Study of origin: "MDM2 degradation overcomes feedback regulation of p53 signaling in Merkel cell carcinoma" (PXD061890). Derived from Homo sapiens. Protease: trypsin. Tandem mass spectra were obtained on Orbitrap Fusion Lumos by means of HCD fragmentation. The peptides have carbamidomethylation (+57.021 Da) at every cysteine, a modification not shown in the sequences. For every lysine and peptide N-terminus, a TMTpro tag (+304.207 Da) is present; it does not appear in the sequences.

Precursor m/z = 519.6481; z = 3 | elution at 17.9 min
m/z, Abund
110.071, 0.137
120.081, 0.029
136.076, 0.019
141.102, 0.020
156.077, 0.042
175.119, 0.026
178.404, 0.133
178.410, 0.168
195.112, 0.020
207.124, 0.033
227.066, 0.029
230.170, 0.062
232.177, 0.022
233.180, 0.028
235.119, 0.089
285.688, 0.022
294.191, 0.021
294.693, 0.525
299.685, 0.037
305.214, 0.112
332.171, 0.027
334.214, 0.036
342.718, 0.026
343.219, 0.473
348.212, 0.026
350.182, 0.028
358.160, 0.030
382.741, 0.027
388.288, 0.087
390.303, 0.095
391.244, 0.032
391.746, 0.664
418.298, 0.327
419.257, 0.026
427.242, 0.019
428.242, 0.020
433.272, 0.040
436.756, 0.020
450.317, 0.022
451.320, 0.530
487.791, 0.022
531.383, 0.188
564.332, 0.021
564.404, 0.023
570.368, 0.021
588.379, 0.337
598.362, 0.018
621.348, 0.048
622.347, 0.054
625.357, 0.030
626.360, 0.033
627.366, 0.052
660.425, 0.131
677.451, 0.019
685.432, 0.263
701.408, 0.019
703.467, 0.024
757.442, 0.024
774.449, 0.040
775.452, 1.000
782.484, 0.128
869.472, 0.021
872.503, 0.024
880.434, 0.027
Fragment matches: y1 451.320 | y2 588.379 | y2++ 294.693 | y3 685.432 | y3++ 343.219 | y4 782.484 | y4++ 391.746 | b1 418.298 | b2 531.383 | b3 660.425 | b4 775.452 | b5 872.503 | y2-H2O 570.368 | b4-H2O 757.442 | a1 390.303 | int PP 195.112 | int PH-CO 207.124 | int PH 235.119 | int PPH 332.171 | int IED 358.160 | immonium H 110.071 | cleaved tag 305.214
Best match: IIEDPPHK (confidence 0.99)
Chemical formula: C59[13C]14H119N13[15N]4O19
Calculated monoisotopic mass: 1555.9219 Da
Mass error: +0.4 ppm
Matched intensity: 77%
Protein's organism: Homo sapiens
Neutral mass: 1555.922 Da